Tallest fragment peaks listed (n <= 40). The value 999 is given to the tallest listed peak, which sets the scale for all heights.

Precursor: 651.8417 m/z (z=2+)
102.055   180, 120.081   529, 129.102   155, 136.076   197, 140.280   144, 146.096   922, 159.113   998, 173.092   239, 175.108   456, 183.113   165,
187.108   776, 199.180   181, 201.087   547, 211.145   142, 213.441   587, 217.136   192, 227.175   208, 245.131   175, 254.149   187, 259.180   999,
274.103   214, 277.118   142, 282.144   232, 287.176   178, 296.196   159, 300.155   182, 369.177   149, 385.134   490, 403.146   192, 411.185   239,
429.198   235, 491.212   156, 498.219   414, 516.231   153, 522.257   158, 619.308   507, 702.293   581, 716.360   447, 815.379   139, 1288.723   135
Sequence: EAVESADLILSVG
Assignment confidence: 99%
Other candidates: none found
Mods: none
Formula: C56H95N13O22
Calculated mass: 1301.6715 Da
Precursor error: -2.0 ppm
Explained intensity: 31%
Cleavages seen: 7 of 12
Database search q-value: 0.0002
Source protein: Pyruvate decarboxylase isozyme 1 (PDC1, P06169)
Protein positions: 274-286
Species: Saccharomyces cerevisiae
Stretches of unproven order: E1-A2, A6-D7, I9-S11, V12-G13
Annotation: b7 at 702.293, b2 at 201.087, y2 at 175.108, b5-18 at 498.219, a2 at 173.092, b4-18 at 411.185, b4 at 429.198, b3-18 at 282.144, int(SAD) at 274.103, int(ESAD) at 403.146, b3 at 300.155, a1 at 102.055, b5 at 516.231, b8 at 815.379

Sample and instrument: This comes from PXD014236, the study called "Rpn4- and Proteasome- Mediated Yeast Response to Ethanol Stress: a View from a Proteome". The sample analysed here came from Saccharomyces cerevisiae. Baker's yeast strains (wild type, RPN4 deletion, and reduced-proteasome PRE1 promoter mutant) were exposed briefly to ethanol. The proteomes were compared to see how the ubiquitin-proteasome system and Rpn4 shape the ethanol stress response. Recorded for this sample: medium: YPD. Protease: trypsin. Instrument used: Q Exactive HF.